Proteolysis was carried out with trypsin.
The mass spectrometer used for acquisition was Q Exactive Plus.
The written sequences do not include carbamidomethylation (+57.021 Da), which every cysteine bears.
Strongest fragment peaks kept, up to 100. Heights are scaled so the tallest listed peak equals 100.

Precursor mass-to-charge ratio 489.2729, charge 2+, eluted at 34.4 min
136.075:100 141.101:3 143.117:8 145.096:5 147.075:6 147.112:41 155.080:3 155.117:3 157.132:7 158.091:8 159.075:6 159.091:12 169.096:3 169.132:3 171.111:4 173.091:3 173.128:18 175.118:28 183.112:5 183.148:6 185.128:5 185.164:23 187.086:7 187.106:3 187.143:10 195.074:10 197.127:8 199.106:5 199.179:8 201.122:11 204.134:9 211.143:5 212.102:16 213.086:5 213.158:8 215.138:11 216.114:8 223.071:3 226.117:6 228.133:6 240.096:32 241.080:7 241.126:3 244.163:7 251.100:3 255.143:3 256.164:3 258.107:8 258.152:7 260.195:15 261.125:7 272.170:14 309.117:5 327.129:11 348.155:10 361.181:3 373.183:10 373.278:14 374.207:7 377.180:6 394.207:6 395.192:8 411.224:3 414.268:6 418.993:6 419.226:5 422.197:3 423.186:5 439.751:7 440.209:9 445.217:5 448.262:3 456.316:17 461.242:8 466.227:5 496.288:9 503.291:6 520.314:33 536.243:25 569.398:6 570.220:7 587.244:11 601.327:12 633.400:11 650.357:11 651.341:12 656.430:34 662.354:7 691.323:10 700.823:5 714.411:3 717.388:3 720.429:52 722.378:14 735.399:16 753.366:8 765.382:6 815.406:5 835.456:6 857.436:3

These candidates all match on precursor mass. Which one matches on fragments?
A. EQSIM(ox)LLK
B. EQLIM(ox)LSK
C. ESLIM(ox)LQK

Answer: A

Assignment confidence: confident
Marked peaks: 147.11 [y1] | 260.20 [y2] | 373.28 [y3] | 520.31 [y4] | 633.40 [y5] | 720.43 [y6] | 258.11 [b2] | 456.32 [y4-CH4SO] | 503.29 [y4-NH3] | 569.40 [y5-CH4SO] | 656.43 [y6-CH4SO] | 240.10 [b2-H2O] | 241.08 [b2-NH3] | 327.13 [b3-H2O] | 440.21 [b4-H2O] | 587.24 [b5-H2O] | 348.16 [internal-SIM(ox)] | 374.21 [internal-IM(ox)L] | 461.24 [internal-SIM(ox)L]